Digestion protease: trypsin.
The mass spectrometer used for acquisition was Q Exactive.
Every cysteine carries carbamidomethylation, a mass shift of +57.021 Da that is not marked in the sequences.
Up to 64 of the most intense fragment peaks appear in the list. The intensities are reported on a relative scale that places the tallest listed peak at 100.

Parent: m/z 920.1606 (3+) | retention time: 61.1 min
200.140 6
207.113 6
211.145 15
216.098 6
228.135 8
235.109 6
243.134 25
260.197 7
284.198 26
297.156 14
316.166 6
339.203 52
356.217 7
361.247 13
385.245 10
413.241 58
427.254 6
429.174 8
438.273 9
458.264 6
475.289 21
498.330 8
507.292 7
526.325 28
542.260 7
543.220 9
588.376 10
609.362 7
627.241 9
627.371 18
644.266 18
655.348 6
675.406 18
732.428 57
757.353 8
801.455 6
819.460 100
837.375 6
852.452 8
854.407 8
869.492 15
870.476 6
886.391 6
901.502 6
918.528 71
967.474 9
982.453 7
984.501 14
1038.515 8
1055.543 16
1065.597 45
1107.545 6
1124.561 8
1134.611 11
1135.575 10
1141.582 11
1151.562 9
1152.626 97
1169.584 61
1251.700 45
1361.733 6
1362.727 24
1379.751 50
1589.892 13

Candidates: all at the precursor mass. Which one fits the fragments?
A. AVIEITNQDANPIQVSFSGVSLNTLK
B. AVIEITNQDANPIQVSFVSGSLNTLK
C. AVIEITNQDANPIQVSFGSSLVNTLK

B.

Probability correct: 99%
Peak assignments:
260.20 → y2
361.25 → y3
475.29 → y4
588.38 → y5
675.41 → y6
732.43 → y7
819.46 → y8
918.53 → y9
1065.60 → y10
1152.63 → y11
1251.70 → y12
1379.75 → y13
1589.89 → y15
284.20 → b3
413.24 → b4
526.33 → b5
627.37 → b6
984.50 → b9
1055.54 → b10
1169.58 → b11
458.26 → y4-NH3
801.46 → y8-H2O
901.50 → y9-NH3
1134.61 → y11-H2O
1362.73 → y13-NH3
609.36 → b6-H2O
852.45 → b8-NH3
967.47 → b9-NH3
1038.52 → b10-NH3
1151.56 → b11-H2O
385.25 → a4
498.33 → a5
1141.58 → a11
200.14 → int QV-CO
207.11 → int SF-CO
211.15 → int PI
216.10 → int TN
228.14 → int QV
235.11 → int SF
243.13 → int IE
339.20 → int PIQ
356.22 → int IEI
429.17 → int NQDA
438.27 → int PIQV